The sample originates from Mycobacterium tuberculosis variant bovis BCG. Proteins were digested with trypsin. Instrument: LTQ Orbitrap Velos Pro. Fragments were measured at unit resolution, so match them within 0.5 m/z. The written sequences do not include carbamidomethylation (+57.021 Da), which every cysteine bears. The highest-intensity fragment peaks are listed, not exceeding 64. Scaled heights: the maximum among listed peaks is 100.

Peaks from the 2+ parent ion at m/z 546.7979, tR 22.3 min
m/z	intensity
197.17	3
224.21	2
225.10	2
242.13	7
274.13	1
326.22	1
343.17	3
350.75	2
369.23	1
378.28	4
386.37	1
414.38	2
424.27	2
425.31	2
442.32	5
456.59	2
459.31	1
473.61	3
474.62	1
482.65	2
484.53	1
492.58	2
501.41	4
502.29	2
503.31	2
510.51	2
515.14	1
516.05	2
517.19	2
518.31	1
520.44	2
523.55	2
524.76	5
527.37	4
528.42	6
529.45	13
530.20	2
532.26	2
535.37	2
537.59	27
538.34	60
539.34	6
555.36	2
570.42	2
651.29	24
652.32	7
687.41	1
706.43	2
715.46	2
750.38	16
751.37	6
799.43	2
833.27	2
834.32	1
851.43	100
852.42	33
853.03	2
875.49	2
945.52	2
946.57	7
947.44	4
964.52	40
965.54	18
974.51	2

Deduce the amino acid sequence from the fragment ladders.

Precursor: m/z 546.7979; charge: 2+; neutral mass: 1091.581 Da.

y ions in order from the C-terminus, measured from water plus a proton (19.018):
y ion 378.28: +359.26 = a gap (residues unknown)
y ion 651.29: +273.01 = a gap (could be C(+57.02) + L/I, or S + W, in either order)
y ion 750.38: +99.09 = V
y ion 851.43: +101.05 = T
y ion 964.52: +113.09 = L/I
From: last y ion; to: whole peptide (MH+); difference: 128.07 = K/Q

b series (read from the N-terminus; start 1.007, a proton):
b2 242.13: +241.12 = a gap (could be K/Q + L/I, in either order)
b3 343.17: +101.04 = T
b4 442.32: +99.15 = V
b5 555.36: +113.04 = L/I
b7 875.49: +320.13 = perhaps C(+57.02) + C(+57.02)
From the end of the b ladder to the whole peptide (MH+, less water): 199.09 = a gap (could be A + K/Q, in either order)

Given the precursor mass, the b ion at 555.36 and the y ion at 378.28 break bonds that are 159.96 apart: C(+57.02)
Given the precursor mass, the b ion at 875.49 and the y ion at 378.28 break bonds that are 160.17 apart: C(+57.02)

These singly charged ions give only part of the sequence: (K/Q)LTVLCC[199.09]. Mass does not tell L from I, so L stands for either.

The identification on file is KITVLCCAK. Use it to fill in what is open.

AK accounts for the 199.09 gap (calc. 199.132).
Peptide mass: 1091.583 Da (calculated).

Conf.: 0.99
Assigned peaks: 225.10 (b2-NH3) | 242.13 (b2) | 343.17 (b3) | 378.28 (y3) | 414.38 (a4) | 424.27 (b4-H2O) | 442.32 (b4) | 527.37 (a5) | 537.59 (parent-H2O 2+) | 555.36 (b5) | 651.29 (y5) | 652.32 (y5 iso1) | 750.38 (y6) | 751.37 (y6 iso1) | 851.43 (y7) | 852.42 (y7 iso1) | 875.49 (b7) | 964.52 (y8) | 965.54 (y8 iso1)